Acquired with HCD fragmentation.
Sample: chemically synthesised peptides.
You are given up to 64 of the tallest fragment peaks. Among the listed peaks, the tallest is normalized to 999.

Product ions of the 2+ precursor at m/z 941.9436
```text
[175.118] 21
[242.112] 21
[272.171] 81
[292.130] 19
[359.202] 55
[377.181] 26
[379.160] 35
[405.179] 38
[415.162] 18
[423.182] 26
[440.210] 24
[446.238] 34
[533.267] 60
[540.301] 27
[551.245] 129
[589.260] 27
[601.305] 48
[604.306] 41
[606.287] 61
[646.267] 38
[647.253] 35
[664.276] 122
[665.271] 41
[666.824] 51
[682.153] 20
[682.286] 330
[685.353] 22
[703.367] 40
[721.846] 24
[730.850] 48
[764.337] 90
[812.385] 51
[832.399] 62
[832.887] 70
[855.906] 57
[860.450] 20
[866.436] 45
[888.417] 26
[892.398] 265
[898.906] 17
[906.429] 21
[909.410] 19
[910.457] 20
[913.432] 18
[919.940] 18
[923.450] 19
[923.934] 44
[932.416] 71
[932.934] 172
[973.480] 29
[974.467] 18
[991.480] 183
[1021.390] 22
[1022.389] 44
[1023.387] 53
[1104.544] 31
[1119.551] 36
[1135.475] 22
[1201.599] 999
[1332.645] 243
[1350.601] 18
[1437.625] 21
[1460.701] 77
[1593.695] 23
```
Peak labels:
- y1+, 175.118
- y2+, 272.171
- y3+, 359.202
- y4+, 446.238
- y5+, 533.267
- y6+, 604.306
- y7+, 764.337
- y8+, 892.398
- y10+, 1104.544
- y11+, 1201.599
- y11++, 601.305
- y12+, 1332.645
- y12++, 666.824
- y13+, 1460.701
- y13++, 730.850
- y14++, 812.385
- y15++, 855.906
- y16++, 906.429
- b4+, 423.182
- b5+, 551.245
- b6+, 682.286
- b9+, 991.480
- b10+, 1119.551
- b12+, 1350.601
- y13-H2O++, 721.846
- b3-H2O+, 242.112
- b4-H2O+, 405.179
- b6-H2O+, 664.276
- b6-NH3+, 665.271
- b9-H2O+, 973.480
- b9-NH3+, 974.467
- b15-H2O+, 1593.695
- precursor-H2O++, 932.934
- internal YQ, 292.130
- internal SYQ, 379.160
Proposed sequence: ATSYQMPLVQC[+57.0215]ASSSPR
Chance of being right: 0.99
Precursor mass error: +0.7 ppm
Explained intensity: 79%
Measured neutral mass: 1881.873 Da
Residues whose order the peaks leave open: L8-V9